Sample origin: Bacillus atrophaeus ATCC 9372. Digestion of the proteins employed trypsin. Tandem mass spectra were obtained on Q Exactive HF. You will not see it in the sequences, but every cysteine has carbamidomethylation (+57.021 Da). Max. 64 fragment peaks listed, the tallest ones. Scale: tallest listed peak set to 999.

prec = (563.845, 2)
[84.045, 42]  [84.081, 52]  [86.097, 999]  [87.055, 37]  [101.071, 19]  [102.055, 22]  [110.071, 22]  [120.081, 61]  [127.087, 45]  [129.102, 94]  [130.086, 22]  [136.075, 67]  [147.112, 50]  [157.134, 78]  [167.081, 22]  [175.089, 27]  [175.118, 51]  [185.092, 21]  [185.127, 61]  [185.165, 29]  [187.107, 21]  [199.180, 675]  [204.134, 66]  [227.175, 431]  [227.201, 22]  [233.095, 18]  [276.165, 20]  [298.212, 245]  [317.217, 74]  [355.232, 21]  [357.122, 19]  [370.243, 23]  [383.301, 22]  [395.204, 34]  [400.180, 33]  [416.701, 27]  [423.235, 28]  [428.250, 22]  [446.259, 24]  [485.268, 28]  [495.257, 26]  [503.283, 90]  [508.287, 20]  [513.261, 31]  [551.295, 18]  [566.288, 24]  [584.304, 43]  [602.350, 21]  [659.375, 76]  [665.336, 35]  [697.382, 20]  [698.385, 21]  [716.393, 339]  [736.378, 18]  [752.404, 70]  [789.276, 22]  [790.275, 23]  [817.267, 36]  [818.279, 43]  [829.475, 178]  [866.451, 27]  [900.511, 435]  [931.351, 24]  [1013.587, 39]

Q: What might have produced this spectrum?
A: IIALGGVGEIGK
Confidence in the match: 99%

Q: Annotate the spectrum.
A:
| m/z | ion |
|---|---|
| 147.112 | y1 |
| 204.134 | y2 |
| 317.217 | y3 |
| 446.259 | y4 |
| 503.283 | y5 |
| 602.350 | y6 |
| 659.375 | y7 |
| 716.393 | y8 |
| 829.475 | y9 |
| 900.511 | y10 |
| 1013.587 | y11 |
| 227.175 | b2 |
| 298.212 | b3 |
| 129.102 | y1-H2O |
| 130.086 | y1-NH3 |
| 187.107 | y2-NH3 |
| 428.250 | y4-H2O |
| 485.268 | y5-H2O |
| 698.385 | y8-H2O |
| 199.180 | a2 |
| 157.134 | internal-IA-CO |
| 185.127 | internal-IA |
| 355.232 | internal-IALG |
| 84.045 | immonium E-H2O |
| 84.081 | immonium K-NH3 |
| 86.097 | immonium L/I |
| 102.055 | immonium E |

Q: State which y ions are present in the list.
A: y1, y2, y3, y4, y5, y6, y7, y8, y9, y10 and y11.

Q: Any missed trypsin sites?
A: Missed sites: 0.

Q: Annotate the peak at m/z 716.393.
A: mz=716.393; ion=y8; description=the last 8 residues (GGVGEIGK), charge 1+